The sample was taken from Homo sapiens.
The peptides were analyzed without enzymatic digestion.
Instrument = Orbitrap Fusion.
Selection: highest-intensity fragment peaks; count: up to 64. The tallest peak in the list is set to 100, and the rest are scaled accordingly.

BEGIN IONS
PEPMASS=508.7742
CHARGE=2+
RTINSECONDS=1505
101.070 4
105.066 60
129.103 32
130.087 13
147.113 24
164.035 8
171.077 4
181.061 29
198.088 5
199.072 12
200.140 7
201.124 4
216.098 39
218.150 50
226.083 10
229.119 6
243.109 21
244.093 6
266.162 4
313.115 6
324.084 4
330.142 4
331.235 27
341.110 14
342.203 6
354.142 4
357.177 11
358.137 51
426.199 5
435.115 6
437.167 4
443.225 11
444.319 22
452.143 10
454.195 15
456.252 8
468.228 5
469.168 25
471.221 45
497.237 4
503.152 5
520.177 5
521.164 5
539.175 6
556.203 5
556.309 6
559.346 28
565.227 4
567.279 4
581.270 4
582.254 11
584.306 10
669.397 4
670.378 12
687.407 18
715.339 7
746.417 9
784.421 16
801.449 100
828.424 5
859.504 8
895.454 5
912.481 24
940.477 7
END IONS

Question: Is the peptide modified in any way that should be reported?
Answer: None to report.

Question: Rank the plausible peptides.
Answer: SQNQDLIAK, high

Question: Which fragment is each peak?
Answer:
immonium Q	101.070
y1-H2O	129.103
y1-NH3	130.087
y1	147.113
b2-H2O	198.088
b2-NH3	199.072
y2-H2O	200.140
y2-NH3	201.124
b2	216.098
y2	218.150
internal DL	229.119
internal QN	243.109
internal QD	244.093
b3-NH3	313.115
b3	330.142
y3	331.235
internal DLI	342.203
internal QDL	357.177
internal NQD	358.137
y4	444.319
y8-H2O(2+)	456.252
internal NQDL	471.221
b5-NH3	556.203
y5	559.346
y6-H2O	669.397
y6-NH3	670.378
y6	687.407
y7-NH3	784.421
y7	801.449
y8-NH3	912.481

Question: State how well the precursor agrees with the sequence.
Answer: Calculation gives m/z 508.7722, hence an error of +4.0 ppm.

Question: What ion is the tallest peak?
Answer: What appears at m/z 801.449 is y7, namely the last 7 residues (NQDLIAK), charge 1+.

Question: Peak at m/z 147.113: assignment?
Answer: Ion y1 is the peak at m/z 147.113: the last residue (K), charge 1+.

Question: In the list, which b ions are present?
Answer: b2 and b3.